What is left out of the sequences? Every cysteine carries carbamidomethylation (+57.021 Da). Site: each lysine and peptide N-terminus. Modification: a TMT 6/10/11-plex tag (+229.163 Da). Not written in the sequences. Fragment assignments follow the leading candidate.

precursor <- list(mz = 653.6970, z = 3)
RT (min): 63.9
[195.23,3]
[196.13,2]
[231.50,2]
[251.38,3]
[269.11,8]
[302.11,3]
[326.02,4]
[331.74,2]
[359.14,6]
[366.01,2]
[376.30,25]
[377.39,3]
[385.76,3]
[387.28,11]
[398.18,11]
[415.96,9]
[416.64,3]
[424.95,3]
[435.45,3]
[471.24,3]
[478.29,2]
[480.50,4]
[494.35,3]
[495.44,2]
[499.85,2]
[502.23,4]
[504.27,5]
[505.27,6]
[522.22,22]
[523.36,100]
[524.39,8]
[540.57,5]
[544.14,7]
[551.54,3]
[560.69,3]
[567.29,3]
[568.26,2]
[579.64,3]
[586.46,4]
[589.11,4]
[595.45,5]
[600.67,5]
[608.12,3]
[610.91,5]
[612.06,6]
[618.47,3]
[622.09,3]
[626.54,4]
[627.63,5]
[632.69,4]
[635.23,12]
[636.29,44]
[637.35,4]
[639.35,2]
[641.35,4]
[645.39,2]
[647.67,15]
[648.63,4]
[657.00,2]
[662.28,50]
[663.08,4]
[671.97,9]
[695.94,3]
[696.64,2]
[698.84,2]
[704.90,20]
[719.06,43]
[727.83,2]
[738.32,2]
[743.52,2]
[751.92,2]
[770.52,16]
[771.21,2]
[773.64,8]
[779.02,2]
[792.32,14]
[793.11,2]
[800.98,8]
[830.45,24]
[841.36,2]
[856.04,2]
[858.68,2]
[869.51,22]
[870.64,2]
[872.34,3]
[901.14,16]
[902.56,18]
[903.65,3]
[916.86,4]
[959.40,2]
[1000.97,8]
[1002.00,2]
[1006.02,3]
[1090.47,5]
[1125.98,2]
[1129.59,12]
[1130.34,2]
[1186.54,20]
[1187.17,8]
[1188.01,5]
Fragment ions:
376.30	y1
523.36	y2
636.29	y3
773.64	y4
387.28	y4++
830.45	y5
415.96	y5++
1090.47	y7
595.45	y8++
800.98	y13++
359.14	b1
770.52	b6
869.51	b7
1129.59	b9
1186.54	b10
662.28	b11++
719.06	b12++
618.47	y3-H2O
398.18	b2-H2O
639.35	b5-H2O
792.32	b13++ or y13-H2O++
647.67	p-H2O+++
377.39	y1 isotope
524.39	y2 isotope
637.35	y3 isotope
870.64	b7 isotope
Assignment: EGPSGLVMEGHLFK
Assignment confidence: 99%
Could also be: n/a
Elemental formula: C83[13C]8H145N19[15N]2O24S; Error: -0.5 ppm; Share of listed intensity explained: 59%; Backbone bonds with an ion: 8 of 13; From protein: Arf-GAP with coiled-coil, ANK repeat and PH domain-containing protein 1 (Acap1, Q8K2H4); Protein positions: 261-274; Taxon: Mus musculus; Precursor neutral mass: 1958.069 Da

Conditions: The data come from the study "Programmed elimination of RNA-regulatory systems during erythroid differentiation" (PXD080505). Species listed for the study: Homo sapiens and Mus musculus. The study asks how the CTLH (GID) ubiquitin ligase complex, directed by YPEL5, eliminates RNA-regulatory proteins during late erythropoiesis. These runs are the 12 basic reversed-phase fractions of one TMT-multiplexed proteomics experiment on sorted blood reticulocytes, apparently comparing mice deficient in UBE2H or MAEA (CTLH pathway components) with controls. Recorded for this sample: material: sorted blood reticulocytes; method: TMT multiplexed, SPS-MS3 with FAIMS; fraction: BPRP fraction 07. The digesting enzyme was trypsin. The method of fragmentation was CID. Fragment masses are of low resolution, good to about 0.5 m/z.